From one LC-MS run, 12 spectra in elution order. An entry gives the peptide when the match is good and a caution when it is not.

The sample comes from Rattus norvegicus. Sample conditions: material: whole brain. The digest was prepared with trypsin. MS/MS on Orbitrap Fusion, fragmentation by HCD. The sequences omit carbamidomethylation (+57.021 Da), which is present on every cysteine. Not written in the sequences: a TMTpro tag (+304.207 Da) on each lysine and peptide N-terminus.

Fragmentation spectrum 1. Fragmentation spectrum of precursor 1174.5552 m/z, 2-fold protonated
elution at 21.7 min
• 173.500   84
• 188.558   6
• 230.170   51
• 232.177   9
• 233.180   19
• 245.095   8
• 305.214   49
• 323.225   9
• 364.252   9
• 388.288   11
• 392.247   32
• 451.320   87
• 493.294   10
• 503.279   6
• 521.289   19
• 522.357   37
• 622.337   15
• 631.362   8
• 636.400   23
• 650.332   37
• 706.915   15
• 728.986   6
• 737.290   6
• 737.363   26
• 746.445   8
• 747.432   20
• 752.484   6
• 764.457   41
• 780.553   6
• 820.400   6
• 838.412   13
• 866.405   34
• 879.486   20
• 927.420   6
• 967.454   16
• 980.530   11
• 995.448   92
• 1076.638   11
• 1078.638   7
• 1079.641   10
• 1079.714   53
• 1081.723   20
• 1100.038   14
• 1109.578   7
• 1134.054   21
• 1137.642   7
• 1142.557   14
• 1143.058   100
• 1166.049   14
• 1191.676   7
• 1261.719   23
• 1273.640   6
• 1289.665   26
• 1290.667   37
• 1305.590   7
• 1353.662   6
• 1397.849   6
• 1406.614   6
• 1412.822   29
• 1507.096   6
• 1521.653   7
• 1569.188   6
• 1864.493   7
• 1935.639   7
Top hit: SEESEEPM[+15.9949]ETDQNAK
Posterior probability: 99%
Bond coverage: 13 of 14
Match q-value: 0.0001
Labelled peaks: b6+ (995.448) | y1+ (451.320) | whole tag (305.214) | y4+ (764.457) | y9-CH4SO+ iso1 (1290.667) | y2+ (522.357) | b3+ (650.332) | b5+ (866.405) | b1+ (392.247) | b4+ (737.363) | y9-CH4SO+ (1289.665) | y3+ (636.400) | y5+ (879.486) | y4-NH3+ (747.432) | b2+ (521.289) | a6+ (967.454) | a3+ (622.337) | precursor-NH3++ (1166.049) | precursor-CH4SO++ (1142.557) | a5+ (838.412) | y6+ (980.530) | a2+ (493.294) | a1+ (364.252) | y4-H2O+ (746.445) | int PM[+15.9949] (245.095) | y7+ (1109.578) | b2-H2O+ (503.279) | y9+ (1353.662)

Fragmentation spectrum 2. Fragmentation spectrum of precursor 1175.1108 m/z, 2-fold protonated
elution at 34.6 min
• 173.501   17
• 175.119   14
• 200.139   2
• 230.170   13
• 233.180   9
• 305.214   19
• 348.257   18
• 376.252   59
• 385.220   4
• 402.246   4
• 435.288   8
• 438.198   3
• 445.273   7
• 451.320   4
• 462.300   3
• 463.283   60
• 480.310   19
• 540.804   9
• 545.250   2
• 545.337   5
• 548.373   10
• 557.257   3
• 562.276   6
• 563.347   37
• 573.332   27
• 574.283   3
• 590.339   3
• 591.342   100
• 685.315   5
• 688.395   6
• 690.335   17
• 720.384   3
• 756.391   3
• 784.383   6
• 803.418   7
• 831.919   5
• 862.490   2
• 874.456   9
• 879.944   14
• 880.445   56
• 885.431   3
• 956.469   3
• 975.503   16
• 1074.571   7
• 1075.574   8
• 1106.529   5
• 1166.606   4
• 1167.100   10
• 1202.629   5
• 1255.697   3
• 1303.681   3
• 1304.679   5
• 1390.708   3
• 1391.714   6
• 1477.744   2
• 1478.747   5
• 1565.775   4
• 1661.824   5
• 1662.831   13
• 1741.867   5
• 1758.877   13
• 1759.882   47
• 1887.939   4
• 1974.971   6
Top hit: ASQPPSSSTQVTAIQCNIR
Posterior probability: 99%
Bond coverage: 16 of 18
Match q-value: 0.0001
Labelled peaks: b3+ (591.342) | b2+ (463.283) | b1+ (376.252) | a3+ (563.347) | b3-H2O+ (573.332) | whole tag (305.214) | a1+ (348.257) | y5+ (690.335) | y8+ (975.503) | y16++ (879.944) | y1+ (175.119) | y16+ (1758.877) | precursor-NH3++ iso1 (1167.100) | y7+ (874.456) | a2+ (435.288) | y9+ iso1 (1075.574) | b2-H2O+ (445.273) | y9+ (1074.571) | y6+ (803.418) | b4+ (688.395) | y4+ (562.276) | y15+ (1661.824) | y16-NH3+ (1741.867) | y10+ (1202.629) | y11+ iso1 (1304.679) | precursor-NH3++ (1166.606) | y3+ (402.246) | y3-NH3+ (385.220) | y12+ (1390.708) | y11+ (1303.681) | int PPSSST (557.257) | y13+ (1477.744) | y4-NH3+ (545.250)

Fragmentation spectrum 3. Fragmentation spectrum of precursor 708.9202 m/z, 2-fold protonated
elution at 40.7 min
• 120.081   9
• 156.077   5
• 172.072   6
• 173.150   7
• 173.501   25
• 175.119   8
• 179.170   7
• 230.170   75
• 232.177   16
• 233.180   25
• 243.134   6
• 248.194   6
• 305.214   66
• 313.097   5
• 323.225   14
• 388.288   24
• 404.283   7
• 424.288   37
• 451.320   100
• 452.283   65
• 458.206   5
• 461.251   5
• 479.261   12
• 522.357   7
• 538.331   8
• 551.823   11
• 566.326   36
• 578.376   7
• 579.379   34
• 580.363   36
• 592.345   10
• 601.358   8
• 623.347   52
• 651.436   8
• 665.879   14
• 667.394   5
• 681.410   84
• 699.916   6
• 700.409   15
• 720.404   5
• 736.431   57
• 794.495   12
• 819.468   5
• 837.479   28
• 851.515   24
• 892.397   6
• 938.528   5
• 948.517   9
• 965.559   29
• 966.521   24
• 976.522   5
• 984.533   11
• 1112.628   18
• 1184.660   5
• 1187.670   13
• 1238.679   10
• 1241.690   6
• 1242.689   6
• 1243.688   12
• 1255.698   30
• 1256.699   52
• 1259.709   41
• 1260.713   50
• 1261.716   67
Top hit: FNGITEK
Posterior probability: 99%
Bond coverage: 6 of 6
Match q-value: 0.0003
Labelled peaks: y1+ (451.320) | y3+ (681.410) | whole tag (305.214) | b1+ (452.283) | b4+ (736.431) | b3+ (623.347) | a1+ (424.288) | b2+ (566.326) | y2+ (580.363) | y6+ (965.559) | b5+ (837.479) | y5+ (851.515) | b6+ (966.521) | precursor-NH3++ (700.409) | y4+ (794.495) | b6-H2O+ (948.517) | imm(F) (120.081) | a2+ (538.331) | precursor-H2O++ (699.916) | int NG (172.072) | b5-H2O+ (819.468) | a6+ (938.528)

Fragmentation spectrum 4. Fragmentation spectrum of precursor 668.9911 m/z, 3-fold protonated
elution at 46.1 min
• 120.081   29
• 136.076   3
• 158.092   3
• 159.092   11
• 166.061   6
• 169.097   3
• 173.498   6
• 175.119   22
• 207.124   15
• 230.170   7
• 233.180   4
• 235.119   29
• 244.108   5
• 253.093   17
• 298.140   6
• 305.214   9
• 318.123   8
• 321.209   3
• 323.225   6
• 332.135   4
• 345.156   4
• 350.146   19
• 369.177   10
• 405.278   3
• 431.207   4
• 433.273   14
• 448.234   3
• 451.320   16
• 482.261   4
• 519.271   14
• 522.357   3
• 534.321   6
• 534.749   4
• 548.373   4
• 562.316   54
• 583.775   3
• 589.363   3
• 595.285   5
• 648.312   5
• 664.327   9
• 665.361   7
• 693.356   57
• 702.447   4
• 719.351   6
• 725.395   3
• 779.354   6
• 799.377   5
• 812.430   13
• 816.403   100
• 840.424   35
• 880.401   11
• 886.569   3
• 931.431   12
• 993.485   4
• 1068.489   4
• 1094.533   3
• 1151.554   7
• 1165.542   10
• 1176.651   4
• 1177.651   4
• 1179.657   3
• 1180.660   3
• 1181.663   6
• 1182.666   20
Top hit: QEMFPHDPAEALCR
Posterior probability: 99%
Bond coverage: 12 of 13
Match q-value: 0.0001
Labelled peaks: y7+ (816.403) | b3+ (693.356) | b2+ (562.316) | b4+ (840.424) | int PH (235.119) | imm(F) (120.081) | y1+ (175.119) | int PHD (350.146) | int HD (253.093) | int PH-CO (207.124) | b1+ (433.273) | y4+ (519.271) | a4+ (812.430) | y8+ (931.431) | int PAEA (369.177) | y10+ (1165.542) | whole tag (305.214) | y2-NH3+ (318.123) | a3+ (665.361) | int PAE (298.140) | y6+ (719.351) | a2+ (534.321) | b7++ (595.285) | y7-NH3+ (799.377) | y5+ (648.312) | y9+ (1068.489) | y9++ (534.749) | int ALC (345.156) | y3-NH3+ (431.207) | int PAEAL (482.261) | int PA (169.097) | y3+ (448.234) | y1-NH3+ (158.092) | a1+ (405.278)

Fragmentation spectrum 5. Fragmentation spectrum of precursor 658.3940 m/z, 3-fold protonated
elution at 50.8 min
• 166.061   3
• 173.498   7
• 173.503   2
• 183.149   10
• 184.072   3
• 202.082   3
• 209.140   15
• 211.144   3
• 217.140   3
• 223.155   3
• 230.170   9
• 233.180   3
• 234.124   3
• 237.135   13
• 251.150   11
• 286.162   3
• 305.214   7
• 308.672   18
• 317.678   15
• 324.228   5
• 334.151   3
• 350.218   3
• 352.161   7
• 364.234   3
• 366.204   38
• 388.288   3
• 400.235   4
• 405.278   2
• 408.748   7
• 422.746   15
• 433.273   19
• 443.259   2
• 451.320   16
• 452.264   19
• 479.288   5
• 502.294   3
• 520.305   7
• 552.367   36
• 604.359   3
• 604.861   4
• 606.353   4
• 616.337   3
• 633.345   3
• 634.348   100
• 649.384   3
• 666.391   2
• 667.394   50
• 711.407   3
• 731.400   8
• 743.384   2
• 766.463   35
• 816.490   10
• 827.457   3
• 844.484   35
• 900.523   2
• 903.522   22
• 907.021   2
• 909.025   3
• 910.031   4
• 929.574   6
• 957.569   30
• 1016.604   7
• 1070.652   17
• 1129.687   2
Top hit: QSNPLLIHVDTK
Posterior probability: 99%
Bond coverage: 11 of 11
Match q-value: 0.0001
Labelled peaks: b3+ (634.348) | y3+ (667.394) | y2+ (552.367) | b5+ (844.484) | y4+ (766.463) | b6+ (957.569) | y5+ (903.522) | y5++ (452.264) | b1+ (433.273) | b7+ (1070.652) | y1+ (451.320) | int HV-CO (209.140) | int HV (237.135) | int IH (251.150) | a5+ (816.490) | int PL-CO (183.149) | b4+ (731.400) | whole tag (305.214) | b2+ (520.305) | y6+ (1016.604) | int HVD (352.161) | a6+ (929.574) | int PLL (324.228) | a3+ (606.353) | b8++ iso1 (604.861) | int PL (211.144) | int IH-CO (223.155) | b8++ (604.359) | int LIH (364.234) | y3-H2O+ (649.384) | b3-H2O+ (616.337) | b5-NH3+ (827.457) | int SN-H2O (184.072) | int IHV (350.218) | b2-H2O+ (502.294) | int SN (202.082) | b10++ (711.407) | y7+ (1129.687) | y5-H2O++ (443.259) | a1+ (405.278)

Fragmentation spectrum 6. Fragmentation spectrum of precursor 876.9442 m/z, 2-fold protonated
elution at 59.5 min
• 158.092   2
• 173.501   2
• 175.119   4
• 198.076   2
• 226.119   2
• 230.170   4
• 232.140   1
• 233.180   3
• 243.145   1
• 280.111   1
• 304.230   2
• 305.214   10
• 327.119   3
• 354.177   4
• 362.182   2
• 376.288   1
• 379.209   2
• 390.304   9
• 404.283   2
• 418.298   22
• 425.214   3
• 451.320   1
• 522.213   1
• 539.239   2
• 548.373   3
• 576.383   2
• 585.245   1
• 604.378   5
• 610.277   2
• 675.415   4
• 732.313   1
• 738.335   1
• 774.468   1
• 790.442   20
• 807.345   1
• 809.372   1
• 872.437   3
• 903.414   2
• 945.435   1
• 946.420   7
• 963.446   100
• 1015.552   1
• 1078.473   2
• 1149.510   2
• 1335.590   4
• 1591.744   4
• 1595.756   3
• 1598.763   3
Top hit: LWADPGAQACFGR
Posterior probability: 99%
Bond coverage: 11 of 12
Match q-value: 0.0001
Labelled peaks: y9+ (963.446) | b1+ (418.298) | b4+ (790.442) | whole tag (305.214) | a1+ (390.304) | y9-NH3+ (946.420) | b2+ (604.378) | int PGAQ (354.177) | y12+ (1335.590) | y1+ (175.119) | b3+ (675.415) | int PGAQA (425.214) | y5+ (610.277) | y3+ (379.209) | a2+ (576.383) | y4+ (539.239) | y10+ (1078.473) | y11+ (1149.510) | y3-NH3+ (362.182) | int PGA (226.119) | y1-NH3+ (158.092) | y4-NH3+ (522.213) | int PGAQAC (585.245) | b7+ (1015.552) | y7+ (809.372) | y2+ (232.140) | y6+ (738.335)

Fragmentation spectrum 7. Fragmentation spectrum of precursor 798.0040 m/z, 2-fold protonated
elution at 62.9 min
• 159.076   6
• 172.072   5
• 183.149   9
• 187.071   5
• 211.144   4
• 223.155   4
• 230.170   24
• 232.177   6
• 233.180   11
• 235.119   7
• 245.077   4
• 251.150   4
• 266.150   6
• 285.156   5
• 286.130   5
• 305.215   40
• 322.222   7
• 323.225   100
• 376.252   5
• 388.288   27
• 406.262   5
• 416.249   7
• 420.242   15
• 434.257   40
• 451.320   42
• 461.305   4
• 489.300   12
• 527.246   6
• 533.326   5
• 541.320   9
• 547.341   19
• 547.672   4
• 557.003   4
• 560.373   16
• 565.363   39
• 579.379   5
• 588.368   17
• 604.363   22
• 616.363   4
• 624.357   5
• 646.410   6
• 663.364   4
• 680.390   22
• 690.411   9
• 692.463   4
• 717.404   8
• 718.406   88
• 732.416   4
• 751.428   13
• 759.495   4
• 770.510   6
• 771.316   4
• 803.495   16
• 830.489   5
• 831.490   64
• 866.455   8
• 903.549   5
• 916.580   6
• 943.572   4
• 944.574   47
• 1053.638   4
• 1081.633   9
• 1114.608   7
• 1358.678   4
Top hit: AIDSIVIQK
Posterior probability: 70%
Also possible: ELLTAALQK, probability 5%
More than one sequence is compatible with the scan.
Labelled peaks (first sequence): y1+ (451.320) | whole tag (305.215) | b3+ (604.363) | b1+ (376.252) | b6+ (903.549) | y2+ (579.379) | y3+ (692.463)

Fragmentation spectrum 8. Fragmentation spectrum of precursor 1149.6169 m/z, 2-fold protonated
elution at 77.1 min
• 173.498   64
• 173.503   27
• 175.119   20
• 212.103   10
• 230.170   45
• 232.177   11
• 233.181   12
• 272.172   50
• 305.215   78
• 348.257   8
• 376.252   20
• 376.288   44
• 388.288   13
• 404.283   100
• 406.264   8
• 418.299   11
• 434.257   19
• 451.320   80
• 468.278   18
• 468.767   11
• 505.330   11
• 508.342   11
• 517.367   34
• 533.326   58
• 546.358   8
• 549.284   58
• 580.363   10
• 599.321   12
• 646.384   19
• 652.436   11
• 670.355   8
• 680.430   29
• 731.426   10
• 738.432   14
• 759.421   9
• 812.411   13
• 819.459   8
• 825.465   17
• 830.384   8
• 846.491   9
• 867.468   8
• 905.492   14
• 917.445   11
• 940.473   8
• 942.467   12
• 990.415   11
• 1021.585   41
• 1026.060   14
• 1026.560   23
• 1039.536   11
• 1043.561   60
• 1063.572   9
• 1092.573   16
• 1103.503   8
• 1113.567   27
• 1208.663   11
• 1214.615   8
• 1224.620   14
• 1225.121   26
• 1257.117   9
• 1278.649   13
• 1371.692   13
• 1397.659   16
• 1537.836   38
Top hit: VEPSTSWWPVSSAEK
Posterior probability: 98%
Bond coverage: 8 of 14
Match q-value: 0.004
Labelled peaks: b1+ (404.283) | y1+ (451.320) | whole tag (305.215) | b2+ (533.326) | a1+ (376.288) | y7+ (1021.585) | y5+ (825.465) | y4+ (738.432) | b6+ (905.492) | a2+ (505.330) | y2+ (580.363)

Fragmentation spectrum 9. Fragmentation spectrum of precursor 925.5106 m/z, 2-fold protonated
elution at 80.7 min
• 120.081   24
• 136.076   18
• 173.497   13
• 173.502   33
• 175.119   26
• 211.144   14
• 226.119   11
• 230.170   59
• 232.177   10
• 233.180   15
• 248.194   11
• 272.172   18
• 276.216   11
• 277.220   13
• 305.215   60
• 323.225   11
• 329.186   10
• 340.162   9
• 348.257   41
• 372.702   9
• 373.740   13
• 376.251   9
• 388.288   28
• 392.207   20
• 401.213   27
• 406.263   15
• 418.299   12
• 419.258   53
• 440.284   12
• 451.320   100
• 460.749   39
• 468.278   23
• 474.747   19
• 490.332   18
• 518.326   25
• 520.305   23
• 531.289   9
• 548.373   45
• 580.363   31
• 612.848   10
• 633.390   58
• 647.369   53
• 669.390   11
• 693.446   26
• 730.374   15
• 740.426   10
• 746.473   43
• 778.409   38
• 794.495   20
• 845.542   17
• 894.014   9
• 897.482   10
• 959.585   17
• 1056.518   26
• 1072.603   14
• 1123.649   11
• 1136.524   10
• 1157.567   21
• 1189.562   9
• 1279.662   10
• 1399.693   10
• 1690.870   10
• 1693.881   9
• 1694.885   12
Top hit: NVEMFMTIEK
Posterior probability: 99%
Bond coverage: 8 of 9
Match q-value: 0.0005
Labelled peaks: y1+ (451.320) | whole tag (305.215) | b3+ (647.369) | b1+ (419.258) | b4+ (778.409) | y2+ (580.363) | y3+ (693.446) | b6+ (1056.518) | b2+ (518.326) | imm(F) (120.081) | b7+ (1157.567) | y4+ (794.495) | a2+ (490.332) | y6+ (1072.603) | b9+ (1399.693)

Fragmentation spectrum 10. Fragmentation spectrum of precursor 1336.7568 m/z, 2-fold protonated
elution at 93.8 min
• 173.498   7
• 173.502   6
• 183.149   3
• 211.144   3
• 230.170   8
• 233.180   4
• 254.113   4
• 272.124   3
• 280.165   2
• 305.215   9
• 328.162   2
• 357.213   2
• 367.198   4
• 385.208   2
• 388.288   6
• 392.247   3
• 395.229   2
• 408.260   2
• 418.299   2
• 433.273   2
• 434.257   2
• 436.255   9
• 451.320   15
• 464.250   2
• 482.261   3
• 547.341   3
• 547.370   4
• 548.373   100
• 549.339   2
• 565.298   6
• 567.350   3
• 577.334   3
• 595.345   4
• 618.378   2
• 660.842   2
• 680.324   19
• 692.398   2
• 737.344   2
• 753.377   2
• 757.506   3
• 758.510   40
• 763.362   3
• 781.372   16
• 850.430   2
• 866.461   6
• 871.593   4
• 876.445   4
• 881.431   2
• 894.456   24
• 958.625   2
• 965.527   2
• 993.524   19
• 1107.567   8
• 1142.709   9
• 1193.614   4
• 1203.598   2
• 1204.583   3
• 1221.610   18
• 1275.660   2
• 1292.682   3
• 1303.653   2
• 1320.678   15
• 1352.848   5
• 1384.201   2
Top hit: MEDTLVNNVPLPSSLPLPK
Posterior probability: 99%
Bond coverage: 15 of 18
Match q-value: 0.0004
Labelled peaks: y2+ (548.373) | y4+ (758.510) | b5+ (894.456) | b3+ (680.324) | b6+ (993.524) | b8+ (1221.610) | b4+ (781.372) | y1+ (451.320) | b9+ (1320.678) | y8+ (1142.709) | whole tag (305.215) | b1+ (436.255) | b7+ (1107.567) | a5+ (866.461) | b2+ (565.298) | y10+ (1352.848) | y5+ (871.593) | int PLPSSL (595.345) | a8+ (1193.614) | int PSS-H2O (254.113) | b5-H2O+ (876.445) | int PL-CO (183.149) | b8-NH3+ (1204.583) | int PLPSS (482.261) | b4-H2O+ (763.362) | int PL (211.144) | a9+ (1292.682) | int PSS (272.124) | a4+ (753.377) | int VNN (328.162) | int PLPS (395.229) | int LPSS (385.208) | a6+ (965.527) | b9-NH3+ (1303.653) | b8-H2O+ (1203.598) | y6+ (958.625) | a1+ (408.260)

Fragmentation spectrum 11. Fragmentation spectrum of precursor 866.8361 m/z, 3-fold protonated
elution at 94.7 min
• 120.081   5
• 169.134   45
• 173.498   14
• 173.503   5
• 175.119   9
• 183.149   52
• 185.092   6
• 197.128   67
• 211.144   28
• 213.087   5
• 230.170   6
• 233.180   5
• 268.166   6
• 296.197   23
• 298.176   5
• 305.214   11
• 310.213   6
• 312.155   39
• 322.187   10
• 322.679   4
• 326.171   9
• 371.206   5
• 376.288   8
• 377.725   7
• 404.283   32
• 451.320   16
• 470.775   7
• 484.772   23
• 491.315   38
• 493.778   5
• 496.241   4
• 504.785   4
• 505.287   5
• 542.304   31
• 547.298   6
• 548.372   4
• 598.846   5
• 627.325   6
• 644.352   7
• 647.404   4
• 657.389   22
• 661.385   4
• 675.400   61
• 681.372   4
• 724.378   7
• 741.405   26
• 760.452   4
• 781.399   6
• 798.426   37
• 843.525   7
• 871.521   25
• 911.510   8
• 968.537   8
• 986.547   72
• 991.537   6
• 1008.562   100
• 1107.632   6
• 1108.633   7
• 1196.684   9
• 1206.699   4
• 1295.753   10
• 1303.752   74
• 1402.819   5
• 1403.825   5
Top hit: VSPSPVDPIVPVVPIGPPPAGFR
Posterior probability: 99%
Bond coverage: 17 of 22
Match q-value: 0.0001
Labelled peaks: y10+ (1008.562) | y13+ (1303.752) | b7+ (986.547) | int PV (197.128) | b4+ (675.400) | int PI-CO (183.149) | int PV-CO (169.134) | int PVD (312.155) | b2+ (491.315) | y8+ (798.426) | b1+ (404.283) | int PI (211.144) | y7+ (741.405) | b6+ (871.521) | int VPV (296.197) | b4-H2O+ (657.389) | whole tag (305.214) | b10+ (1295.753) | y2+ (322.187) | b9+ (1196.684) | int DPI (326.171) | y1+ (175.119) | y9+ (911.510) | b7-H2O+ (968.537) | a1+ (376.288) | y6+ (644.352) | y11+ iso1 (1108.633) | a6+ (843.525) | y7-NH3+ (724.378) | y11+ (1107.632) | int PIG (268.166) | y6-NH3+ (627.325) | int PIV (310.213) | int SP (185.092) | y5+ (547.298) | y10-NH3+ (991.537) | y8-NH3+ (781.399) | int DP (213.087) | y7++ (371.206) | y14+ iso1 (1403.825) | y14+ (1402.819) | y10++ iso1 (505.287) | imm(F) (120.081) | a4+ (647.404) | y12+ (1206.699) | y6++ (322.679) | y10++ (504.785) | int PSPVD (496.241)

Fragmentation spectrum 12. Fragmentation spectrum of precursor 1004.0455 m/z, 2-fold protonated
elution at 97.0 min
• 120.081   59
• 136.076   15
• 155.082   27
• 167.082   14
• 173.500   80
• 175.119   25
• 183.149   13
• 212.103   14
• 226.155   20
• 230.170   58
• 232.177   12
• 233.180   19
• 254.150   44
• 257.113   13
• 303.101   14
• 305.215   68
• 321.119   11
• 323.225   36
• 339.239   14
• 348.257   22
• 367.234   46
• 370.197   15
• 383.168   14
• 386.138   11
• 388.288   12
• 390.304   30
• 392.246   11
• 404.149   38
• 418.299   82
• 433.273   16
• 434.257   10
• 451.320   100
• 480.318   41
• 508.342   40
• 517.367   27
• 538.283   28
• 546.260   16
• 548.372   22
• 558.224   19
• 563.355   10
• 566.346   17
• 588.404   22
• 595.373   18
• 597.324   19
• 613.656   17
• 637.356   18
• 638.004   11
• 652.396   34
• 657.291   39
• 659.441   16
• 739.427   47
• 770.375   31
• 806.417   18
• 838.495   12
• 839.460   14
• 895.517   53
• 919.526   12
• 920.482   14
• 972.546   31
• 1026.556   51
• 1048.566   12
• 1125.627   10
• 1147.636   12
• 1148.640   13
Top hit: LVAAMEEVFM[+15.9949]DK
Posterior probability: 99%
Bond coverage: 9 of 11
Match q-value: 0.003
Labelled peaks: y1+ (451.320) | b1+ (418.299) | whole tag (305.215) | imm(F) (120.081) | y5-CH4SO+ (895.517) | a1+ (390.304) | b2+ (517.367) | b3+ (588.404) | y2+ (566.346) | b4+ (659.441) | b8+ iso1 (1148.640) | b7+ (1048.566) | b6+ (919.526) | b8+ (1147.636)